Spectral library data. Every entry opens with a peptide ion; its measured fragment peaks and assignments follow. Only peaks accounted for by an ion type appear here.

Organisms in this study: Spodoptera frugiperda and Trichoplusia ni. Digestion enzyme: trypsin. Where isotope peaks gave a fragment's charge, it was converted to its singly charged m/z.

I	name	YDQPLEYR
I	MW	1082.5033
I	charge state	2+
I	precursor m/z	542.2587
#mass, int [%], assignment
136.076, 43, immonium Y
175.120, 6, y1
251.102, 9, a2
279.099, 9, b2
338.183, 18, y2
394.211, 7, y6-H2O++
580.317, 6, y4
677.361, 100, y5
788.402, 6, y6-NH3
805.423, 21, y6
920.454, 20, y7
//
ID confidence: high, 99%

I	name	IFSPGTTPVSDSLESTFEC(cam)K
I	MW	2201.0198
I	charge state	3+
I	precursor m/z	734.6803
#mass, int [%], assignment
120.081, 22, immonium F
147.113, 5, y1
169.134, 10, PV-CO internal
197.128, 8, PV internal
203.067, 4, SD internal
233.166, 42, a2
261.160, 29, b2
289.133, 6, y2-H2O
307.144, 72, y2
348.191, 37, b3
357.177, 18, PGTT internal
399.191, 8, PVSD internal
418.175, 16, y3-H2O
436.188, 21, y3
454.233, 6, PGTTP internal
553.300, 7, PGTTPV internal
583.256, 32, y4
684.300, 19, y5
686.349, 10, b7-H2O
704.362, 24, b7
749.852, 8, y13++
771.338, 91, y6
882.366, 10, y7-H2O
900.371, 100, y7
1013.472, 10, y8
1100.482, 14, y9
1171.557, 14, b12-H2O
1302.558, 56, y11
//
ID confidence: high, 99%